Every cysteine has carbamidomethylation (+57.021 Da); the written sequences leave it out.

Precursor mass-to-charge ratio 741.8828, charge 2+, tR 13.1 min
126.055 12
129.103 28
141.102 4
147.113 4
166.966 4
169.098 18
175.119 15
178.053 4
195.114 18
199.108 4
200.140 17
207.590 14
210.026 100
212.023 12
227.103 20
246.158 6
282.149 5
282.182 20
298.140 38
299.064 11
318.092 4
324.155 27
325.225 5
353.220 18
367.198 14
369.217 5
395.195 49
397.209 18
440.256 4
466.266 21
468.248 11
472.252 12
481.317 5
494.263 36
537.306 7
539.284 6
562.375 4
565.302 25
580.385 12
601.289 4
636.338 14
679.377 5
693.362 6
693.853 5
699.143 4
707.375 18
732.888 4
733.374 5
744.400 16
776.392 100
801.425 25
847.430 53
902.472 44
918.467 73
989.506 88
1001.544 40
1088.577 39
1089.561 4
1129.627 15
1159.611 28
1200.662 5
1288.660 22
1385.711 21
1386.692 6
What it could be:
  PPEAVAAAPAGTTSSR (0.99)
Modifications: none
Molecular formula: C62H103N19O23
Calculated monoisotopic mass: 1481.7474 Da
Backbone bonds with an ion: 9 of 15
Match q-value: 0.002
Protein: E3 ubiquitin-protein ligase ZFP91 (ZFP91, Q96JP5)
Marked peaks: 141.102: internal AP-28 | 169.098: internal AP | 175.119: y1 | 195.114: b2 | 199.108: internal PE-28 | 227.103: internal PE | 298.140: internal PEA | 324.155: b3 | 367.198: a4 | 395.195: b4 | 397.209: internal PEAV | 466.266: a5 | 468.248: internal PEAVA | 494.263: b5 | 537.306: a6 | 539.284: internal PEAVAA | 565.302: b6 | 636.338: b7 | 679.377: a8 | 693.362: y15^2 | 707.375: b8 | 733.374: precursor-17^2 | 776.392: y8 | 847.430: y9 | 918.467: y10 | 989.506: y11 | 1088.577: y12 | 1159.611: y13 | 1288.660: y14 | 1385.711: y15

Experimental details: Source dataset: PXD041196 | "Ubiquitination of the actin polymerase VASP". Taxon: Homo sapiens. The sample: strain: HEK293; material: immunoprecipitated Myc-VASP gel band; genotype: overexpression of Myc-tagged human VASP; treatment: MG-132; dose: 10 µM; time: 1 h; extract: Myc immunoprecipitation. Protein cleavage by trypsin. Precursors were fragmented using HCD; instrument: Q Exactive HF.